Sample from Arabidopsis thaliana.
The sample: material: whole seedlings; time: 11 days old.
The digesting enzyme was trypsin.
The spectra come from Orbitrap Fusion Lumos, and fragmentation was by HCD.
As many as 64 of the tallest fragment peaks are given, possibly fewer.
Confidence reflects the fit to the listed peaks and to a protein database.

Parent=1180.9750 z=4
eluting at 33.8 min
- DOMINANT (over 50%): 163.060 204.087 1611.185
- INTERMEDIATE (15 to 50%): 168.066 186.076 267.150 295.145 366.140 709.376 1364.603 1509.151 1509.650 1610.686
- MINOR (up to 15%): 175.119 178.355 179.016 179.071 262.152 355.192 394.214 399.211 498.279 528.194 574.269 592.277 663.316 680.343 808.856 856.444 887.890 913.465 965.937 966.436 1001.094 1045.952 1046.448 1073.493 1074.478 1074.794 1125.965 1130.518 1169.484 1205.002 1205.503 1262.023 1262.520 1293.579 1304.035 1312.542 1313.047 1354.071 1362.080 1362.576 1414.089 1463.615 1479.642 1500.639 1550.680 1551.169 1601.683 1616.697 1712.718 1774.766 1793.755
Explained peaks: 175.119 (y1), 262.152 (y2), 399.211 (y3), 498.279 (y4), 709.376 (y6), 355.192 (y6 2+), 856.444 (y7), 913.465 (y8), 1073.493 (y9), 1130.518 (y10), 1293.579 (y11), 1479.642 (y13), 1616.697 (y14), 808.856 (y14 2+), 1774.766 (y16), 887.890 (y16 2+), 965.937 (y18 2+), 1045.952 (y19 2+), 1125.965 (y20 2+), 1169.484 (y21 2+), 1205.002 (y22 2+), 1262.023 (y23 2+), 1312.542 (y24 2+), 1362.080 (y25 2+), 295.145 (b2), 394.214 (b3), 680.343 (b6), 1304.035 (y24-NH3 2+), 592.277 (b5-NH3), 663.316 (b6-NH3), 267.150 (a2), 168.066 (ox HexNAc-2H2O), 186.076 (ox HexNAc-H2O), 204.087 (ox HexNAc), 366.140 (ox HexHexNAc), 528.194 (ox Hex2HexNAc), 1509.151 (Y0 2+), 1610.686 (Y1 2+), 966.436 (y18 2+ iso1), 1046.448 (y19 2+ iso1), 1205.503 (y22 2+ iso1), 1262.520 (y23 2+ iso1), 1313.047 (y24 2+ iso1), 1362.576 (y25 2+ iso1), 1509.650 (Y0 2+ iso1), 1611.185 (Y1 2+ iso1)
Peptide: FFVTN[+1702.5813]ASC[+57.0215]C[+57.0215]GVGTHDAYGC[+57.0215]GFPNVHSR at M+1 (0.90)
Calculated monoisotopic mass: 4718.8617 Da | Share of listed intensity explained: 82% | Residues the ladder does not order: G10-V11, G12-T13, D15-A16, P22-N23